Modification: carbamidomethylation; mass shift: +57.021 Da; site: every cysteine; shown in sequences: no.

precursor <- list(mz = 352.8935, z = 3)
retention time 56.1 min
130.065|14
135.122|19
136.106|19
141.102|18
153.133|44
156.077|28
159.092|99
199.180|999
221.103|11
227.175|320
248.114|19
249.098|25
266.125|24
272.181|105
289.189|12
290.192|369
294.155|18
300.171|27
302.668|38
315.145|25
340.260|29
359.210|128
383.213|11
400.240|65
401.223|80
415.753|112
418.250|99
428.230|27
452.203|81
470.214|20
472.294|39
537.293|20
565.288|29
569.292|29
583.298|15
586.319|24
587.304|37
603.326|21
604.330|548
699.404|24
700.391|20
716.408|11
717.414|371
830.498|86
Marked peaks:
135.122	y1-H2O
136.106	y1-NH3
153.133	y1
159.092	imm(W)
199.180	a2
227.175	b2
266.125	internal QH
272.181	y2-H2O
290.192	y2
294.155	y4-NH3 2+
300.171	internal IW
302.668	y4 2+
315.145	internal WQ
340.260	b3
359.210	y5 2+
400.240	y3-H2O
401.223	y3-NH3
415.753	y6 2+
418.250	y3
428.230	internal IWQ
452.203	internal WQH
472.294	y7 2+
565.288	internal IWQH
586.319	y4-H2O
587.304	y4-NH3
604.330	y4
700.391	y5-NH3
717.414	y5
830.498	y6
Candidate: LLLIWQHK[Label:13C(6)]
Probability correct: 0.99
Elemental formula: C46[13C]6H83N13O10
Theoretical neutral mass: 1055.6587 Da
Protein: E3 ubiquitin-protein ligase UBR4 (UBR4, Q5T4S7)
Position in protein: 760-767
Taxon: Homo sapiens
Measured neutral mass: 1055.659 Da

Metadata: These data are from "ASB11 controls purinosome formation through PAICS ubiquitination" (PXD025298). Origin (species): Homo sapiens. Sample details: material: kidney cells; treatment: proteasome inhibitor MG132; dose: 1 mM; time: 16 hours; medium: SILAC DMEM with 10% dialyzed fetal bovine serum; extract: K-ε-GG ubiquitin remnant peptide enrichment; method: SILAC (heavy Arg10/Lys6 vs light), Orbitrap Elite; silac mix: ASB11 overexpression (heavy) vs empty vector (light). The peptides come from proteins digested with trypsin. Fragmentation type: HCD.